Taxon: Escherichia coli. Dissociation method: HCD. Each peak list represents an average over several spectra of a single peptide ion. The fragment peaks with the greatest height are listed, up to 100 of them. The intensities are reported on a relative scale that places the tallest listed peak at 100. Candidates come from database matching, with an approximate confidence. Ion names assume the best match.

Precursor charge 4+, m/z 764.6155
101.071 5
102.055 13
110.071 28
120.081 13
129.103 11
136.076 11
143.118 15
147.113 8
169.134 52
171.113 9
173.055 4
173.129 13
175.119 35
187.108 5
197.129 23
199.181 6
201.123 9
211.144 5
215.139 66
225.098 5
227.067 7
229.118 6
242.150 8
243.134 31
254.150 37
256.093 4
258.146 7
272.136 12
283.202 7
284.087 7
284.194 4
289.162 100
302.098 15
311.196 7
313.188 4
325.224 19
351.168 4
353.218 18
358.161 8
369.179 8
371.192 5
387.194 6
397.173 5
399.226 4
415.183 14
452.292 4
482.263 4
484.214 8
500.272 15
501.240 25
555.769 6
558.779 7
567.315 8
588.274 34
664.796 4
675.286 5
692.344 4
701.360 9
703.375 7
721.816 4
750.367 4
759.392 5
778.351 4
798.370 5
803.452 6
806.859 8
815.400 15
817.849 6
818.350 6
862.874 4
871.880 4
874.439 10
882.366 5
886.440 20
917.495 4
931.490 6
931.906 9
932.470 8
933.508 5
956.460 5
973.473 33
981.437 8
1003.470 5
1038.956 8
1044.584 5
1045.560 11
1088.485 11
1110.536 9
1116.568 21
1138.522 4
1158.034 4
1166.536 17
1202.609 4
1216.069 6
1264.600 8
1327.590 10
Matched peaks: 289.162 -> y2; 215.139 -> a2; 169.134 -> internal PV-28; 254.150 -> internal PVG; 175.119 -> y1; 588.274 -> y5; 973.473 -> y9; 243.134 -> b2; 110.071 -> immonium H; 501.240 -> y4; 197.129 -> internal PV; 886.440 -> y8; 353.218 -> internal PVGV; 1166.536 -> y22(2+); 815.400 -> y7; 143.118 -> internal GL-28; 302.098 -> internal EDG; 415.183 -> b4; 102.055 -> immonium E; 173.129 -> internal IS-28; 272.136 -> y2-17; 1088.485 -> y20(2+); 1327.590 -> y12; 171.113 -> internal GL; 201.123 -> internal IS; 1110.536 -> y10; 701.360 -> y6; 931.906 -> y17(2+); 1038.956 -> y19(2+); 484.214 -> y4-17; 981.437 -> y18(2+); 567.315 -> internal PVGVVD; 806.859 -> y15(2+); 358.161 -> b3; 1264.600 -> y24(2+); 284.087 -> internal EDG-18; 387.194 -> a4; 229.118 -> internal LD; 555.769 -> y10(2+); 1216.069 -> y23(2+); 798.370 -> y7-17; 371.192 -> internal GVVD; 882.366 -> y16(2+); 397.173 -> b4-18; 211.144 -> internal LP; 225.098 -> internal HS; 173.055 -> internal DG; 452.292 -> internal PVGVV; 778.351 -> y14(2+)
Proposed sequence: LEDGLPVGVVDVVEGLDGC(cam)HSANISPDNR with a sodium ion in place of a proton (+21.982 Da) (unlocalised)
Confidence: confident
Protein match: 6-phosphogluconolactonase (pgl, P52697)
Taxon: Escherichia coli